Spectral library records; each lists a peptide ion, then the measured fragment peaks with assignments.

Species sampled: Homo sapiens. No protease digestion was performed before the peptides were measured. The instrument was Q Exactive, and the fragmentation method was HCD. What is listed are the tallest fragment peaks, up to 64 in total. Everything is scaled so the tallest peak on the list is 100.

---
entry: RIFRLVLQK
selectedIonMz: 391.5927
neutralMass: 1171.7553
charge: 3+
mz: [129.102, 130.086, 132.102, 136.075, 141.102, 147.113, 149.023, 157.097, 157.108, 182.081, 185.092, 187.144, 195.112, 210.149, 217.082, 224.128, 240.134, 245.077, 257.161, 258.145, 258.170, 270.193, 287.185, 326.693, 329.729, 335.210, 343.726, 348.232, 356.223, 363.850, 368.537, 371.909, 373.971, 376.742, 379.263, 382.743, 385.917, 387.951, 388.255, 393.261, 435.805, 441.289, 441.805, 449.310, 449.803, 458.316, 478.763, 491.321, 491.815, 499.835, 500.331, 505.320, 513.324, 513.832, 522.345, 522.839, 527.355, 538.814, 556.334, 598.405, 614.387, 669.419, 768.487, 881.571]
i: [100, 37, 6, 13, 4, 31, 7, 4, 3, 3, 3, 10, 3, 6, 3, 4, 15, 3, 4, 7, 3, 3, 15, 9, 3, 3, 8, 7, 6, 5, 3, 3, 24, 17, 19, 3, 25, 4, 3, 40, 59, 3, 3, 4, 67, 32, 6, 4, 3, 34, 36, 7, 3, 67, 15, 36, 4, 3, 5, 3, 4, 7, 7, 3]
ion: ["y1-H2O", "y1-NH3", null, null, null, "y1", null, null, null, null, null, null, null, null, null, null, null, null, "y2-H2O", "y2-NH3", null, "b2", "b4^2", null, null, "b5-NH3^2", "b5^2", null, null, null, null, null, null, null, null, null, "p-NH3^3", null, "y3", "b6^2", null, "b7-NH3^2", null, null, "b7^2", null, null, null, null, null, null, "b8-NH3^2", null, "b8^2", null, null, null, null, "b4-NH3", null, null, "b5-NH3", "b6-NH3", "b7-NH3"]
Probability: 0.99

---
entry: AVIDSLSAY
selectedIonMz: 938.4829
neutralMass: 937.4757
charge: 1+
mz: [129.102, 143.118, 159.076, 171.113, 182.081, 201.123, 229.118, 239.175, 244.093, 253.118, 254.150, 270.145, 272.160, 284.197, 288.155, 298.140, 301.114, 311.171, 316.150, 328.186, 340.150, 341.182, 353.218, 355.161, 369.177, 373.171, 383.229, 385.171, 387.186, 399.223, 403.182, 411.223, 414.198, 415.196, 424.255, 438.198, 440.250, 456.209, 458.260, 467.285, 468.245, 474.219, 482.260, 486.255, 498.255, 500.268, 527.243, 537.266, 545.252, 553.334, 554.318, 555.277, 569.292, 571.345, 573.287, 581.329, 599.341, 608.303, 626.313, 650.350, 668.361, 686.372, 724.376, 739.397]
i: [11, 24, 11, 63, 16, 18, 15, 20, 11, 12, 27, 12, 14, 39, 13, 57, 20, 50, 58, 19, 14, 24, 39, 14, 35, 26, 12, 22, 40, 40, 16, 19, 20, 14, 29, 21, 15, 35, 17, 11, 100, 17, 21, 95, 11, 14, 12, 16, 11, 21, 14, 21, 14, 21, 20, 37, 19, 31, 28, 12, 25, 15, 11, 13]
ion: [null, "a2", null, "b2", "y1", null, null, null, null, "y2", "internal LSA-H2O", "internal SLS-H2O", "internal LSA", "b3", "internal SLS", "internal IDS-H2O", null, null, "internal IDS", "internal VID", "y3", null, null, null, null, null, null, null, null, "b4", "internal DSLS", null, null, null, null, null, null, null, "a5", null, "b5-H2O", null, null, "b5", null, null, null, null, null, null, null, null, null, "a6", null, "b6-H2O", "b6", null, null, null, "b7-H2O", "b7", null, "b8-H2O"]
Probability: 0.99

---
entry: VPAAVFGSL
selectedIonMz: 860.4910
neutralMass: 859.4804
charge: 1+
mz: [101.071, 101.107, 102.055, 110.071, 112.087, 115.087, 120.081, 126.055, 129.066, 129.102, 130.050, 136.076, 138.055, 141.102, 143.118, 147.044, 155.081, 169.097, 169.134, 171.113, 173.092, 173.128, 183.149, 185.092, 186.124, 197.129, 199.108, 201.124, 213.087, 216.134, 219.135, 226.155, 230.113, 240.134, 242.150, 247.144, 258.109, 268.166, 311.208, 339.203, 405.213, 410.276, 423.223, 438.271, 458.275, 486.271, 522.291, 540.318, 543.293, 557.345, 581.818, 585.340, 593.330, 614.364, 630.324, 642.362, 683.347, 711.382, 729.395, 747.399, 761.420, 802.474, 833.452, 842.480]
i: [12, 3, 14, 36, 3, 5, 35, 4, 4, 100, 3, 31, 4, 4, 3, 4, 4, 9, 8, 4, 3, 3, 4, 3, 4, 10, 3, 6, 3, 8, 3, 4, 3, 31, 4, 4, 4, 9, 25, 91, 3, 29, 7, 57, 5, 26, 5, 4, 8, 12, 5, 18, 3, 3, 3, 10, 4, 8, 4, 3, 11, 3, 5, 7]
ion: [null, null, null, null, null, null, "imm. F", null, null, null, null, null, null, null, null, null, null, null, "a2", null, null, null, null, null, null, "b2", null, "y2-H2O", null, null, "y2", null, null, "internal PAA", "internal AAV", null, null, "b3", "a4", "b4", "y4-H2O", "a5", "y4", "b5", null, "internal PAAVF", "y5", null, "internal PAAVFG", "a6", null, "b6", "y6", "a7", null, "b7", null, "b8-H2O", "b8", null, "y8", null, null, "p-H2O"]
Probability: 0.99